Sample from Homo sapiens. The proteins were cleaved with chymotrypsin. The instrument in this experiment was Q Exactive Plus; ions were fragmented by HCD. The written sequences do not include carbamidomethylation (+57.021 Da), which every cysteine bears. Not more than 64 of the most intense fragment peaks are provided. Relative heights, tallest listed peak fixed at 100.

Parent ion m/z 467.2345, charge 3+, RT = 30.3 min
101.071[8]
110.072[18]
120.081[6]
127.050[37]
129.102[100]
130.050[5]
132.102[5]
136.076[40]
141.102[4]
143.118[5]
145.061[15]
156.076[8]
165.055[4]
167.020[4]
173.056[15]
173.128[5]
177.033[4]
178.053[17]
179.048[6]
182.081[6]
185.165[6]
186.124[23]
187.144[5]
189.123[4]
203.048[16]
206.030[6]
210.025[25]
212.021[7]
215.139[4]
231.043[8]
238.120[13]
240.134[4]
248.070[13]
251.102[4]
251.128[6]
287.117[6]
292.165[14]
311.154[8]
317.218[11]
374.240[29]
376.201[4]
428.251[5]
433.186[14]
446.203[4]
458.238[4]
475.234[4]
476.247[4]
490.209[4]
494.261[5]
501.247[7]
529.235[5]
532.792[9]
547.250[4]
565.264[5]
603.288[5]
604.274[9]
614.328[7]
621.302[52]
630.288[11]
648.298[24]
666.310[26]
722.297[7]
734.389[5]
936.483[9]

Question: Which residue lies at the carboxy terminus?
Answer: That is serine (S).

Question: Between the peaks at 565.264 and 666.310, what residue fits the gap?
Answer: A residue mass of 101.048, that of threonine (T), matches the observed gap of 101.046.

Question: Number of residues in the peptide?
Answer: It contains 13 residues.

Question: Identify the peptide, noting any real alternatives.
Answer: GDYKTTICGKGLS - confident, 99%

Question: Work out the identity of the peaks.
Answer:
  136.076 Imm-Y
  145.061 a2
  173.056 b2
  311.154 y6^2
  446.203 b4-18
  490.209 b9-17^2
  494.261 YKTT internal
  532.792 y10^2
  547.250 b5-18
  565.264 b5
  603.288 y6-18
  604.274 y6-17
  614.328 y11^2
  621.302 y6
  648.298 b6-18
  666.310 b6
  734.389 y7
  936.483 y9

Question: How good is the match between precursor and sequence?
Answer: A theoretical m/z of 467.2344 puts the error at +0.3 ppm.

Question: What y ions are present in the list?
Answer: y6, y7, y9, y10 and y11.